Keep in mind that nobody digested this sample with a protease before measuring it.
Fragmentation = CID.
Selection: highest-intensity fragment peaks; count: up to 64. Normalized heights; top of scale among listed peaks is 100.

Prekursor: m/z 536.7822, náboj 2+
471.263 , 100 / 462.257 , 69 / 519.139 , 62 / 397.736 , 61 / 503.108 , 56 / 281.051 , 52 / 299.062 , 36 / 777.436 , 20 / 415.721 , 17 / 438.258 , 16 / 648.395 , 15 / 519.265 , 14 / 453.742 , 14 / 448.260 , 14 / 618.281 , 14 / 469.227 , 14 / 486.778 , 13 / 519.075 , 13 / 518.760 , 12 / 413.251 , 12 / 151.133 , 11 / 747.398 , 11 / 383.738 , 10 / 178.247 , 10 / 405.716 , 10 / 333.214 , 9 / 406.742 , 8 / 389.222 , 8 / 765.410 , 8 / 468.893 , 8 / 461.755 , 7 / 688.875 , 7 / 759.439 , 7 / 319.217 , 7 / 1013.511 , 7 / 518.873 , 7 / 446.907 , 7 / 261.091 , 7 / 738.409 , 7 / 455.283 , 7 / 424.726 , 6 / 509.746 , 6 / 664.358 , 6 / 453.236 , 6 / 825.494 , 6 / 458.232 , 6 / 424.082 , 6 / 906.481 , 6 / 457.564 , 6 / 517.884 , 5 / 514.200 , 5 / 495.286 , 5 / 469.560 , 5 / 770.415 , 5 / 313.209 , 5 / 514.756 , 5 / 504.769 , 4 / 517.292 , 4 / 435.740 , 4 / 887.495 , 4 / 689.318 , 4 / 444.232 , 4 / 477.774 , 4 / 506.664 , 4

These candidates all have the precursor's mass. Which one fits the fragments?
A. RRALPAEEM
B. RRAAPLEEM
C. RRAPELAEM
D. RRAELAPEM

Answer: B, RRAAPLEEM.

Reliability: 0.99
Ion assignments: y2-H2O at 261.091, b2 at 313.209, b6++ at 333.214, b7-NH3++ at 389.222, b7++ at 397.736, b4-NH3 at 438.258, b8-NH3++ at 453.742, b4 at 455.283, b8++ at 462.257, internal PLEE at 469.227, y5 at 618.281, b6-NH3 at 648.395, y6 at 689.318, b7-NH3 at 777.436, b8-NH3 at 906.481